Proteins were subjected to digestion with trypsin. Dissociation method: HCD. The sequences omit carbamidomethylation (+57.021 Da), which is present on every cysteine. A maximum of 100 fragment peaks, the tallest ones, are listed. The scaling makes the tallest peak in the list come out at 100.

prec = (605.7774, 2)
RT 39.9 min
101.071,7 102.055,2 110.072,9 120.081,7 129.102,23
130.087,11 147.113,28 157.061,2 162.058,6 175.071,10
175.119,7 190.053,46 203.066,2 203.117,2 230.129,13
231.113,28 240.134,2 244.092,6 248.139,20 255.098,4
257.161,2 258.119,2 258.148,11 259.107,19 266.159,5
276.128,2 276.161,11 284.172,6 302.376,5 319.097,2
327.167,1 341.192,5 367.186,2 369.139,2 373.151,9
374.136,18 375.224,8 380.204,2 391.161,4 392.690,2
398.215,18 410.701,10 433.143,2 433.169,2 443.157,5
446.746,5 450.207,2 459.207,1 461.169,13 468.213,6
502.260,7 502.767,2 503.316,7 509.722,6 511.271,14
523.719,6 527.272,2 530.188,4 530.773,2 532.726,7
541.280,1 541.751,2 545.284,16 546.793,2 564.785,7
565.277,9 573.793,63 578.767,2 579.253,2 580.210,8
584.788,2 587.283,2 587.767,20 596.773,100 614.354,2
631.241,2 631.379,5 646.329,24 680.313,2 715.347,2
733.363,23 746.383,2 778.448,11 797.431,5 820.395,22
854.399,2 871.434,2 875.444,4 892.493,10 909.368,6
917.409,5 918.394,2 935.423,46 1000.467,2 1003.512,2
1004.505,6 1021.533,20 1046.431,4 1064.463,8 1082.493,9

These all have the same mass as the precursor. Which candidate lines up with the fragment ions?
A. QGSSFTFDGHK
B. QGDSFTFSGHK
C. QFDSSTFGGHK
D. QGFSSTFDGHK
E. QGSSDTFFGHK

Answer: C
Compare the matched b and y ions: 7 for A, 7 for B, 16 for C, 7 for D and 7 for E.

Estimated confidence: 99%
What each peak is:
a1: 101.071
immonium H: 110.072
immonium F: 120.081
y1-H2O: 129.102
y1-NH3: 130.087
y1: 147.113
internal SS-H2O: 157.061
internal SS: 175.071
internal DS: 203.066
a2: 248.139
b2-NH3: 259.107
y2-H2O: 266.159
y2: 284.172
y3: 341.192
y7 2+: 367.186
b3-H2O: 373.151
b3-NH3: 374.136
y4-H2O: 380.204
b3: 391.161
y4: 398.215
y8 2+: 410.701
y9-H2O 2+: 459.207
b4-NH3: 461.169
y9 2+: 468.213
b10-H2O 2+: 523.719
b10 2+: 532.726
y10 2+: 541.751
y5: 545.284
precursor-H2O 2+: 596.773
y6: 646.329
y7-H2O: 715.347
y7: 733.363
y8: 820.395
b9-H2O: 909.368
y9-H2O: 917.409
y9-NH3: 918.394
y9: 935.423
b10-H2O: 1046.431
y10: 1082.493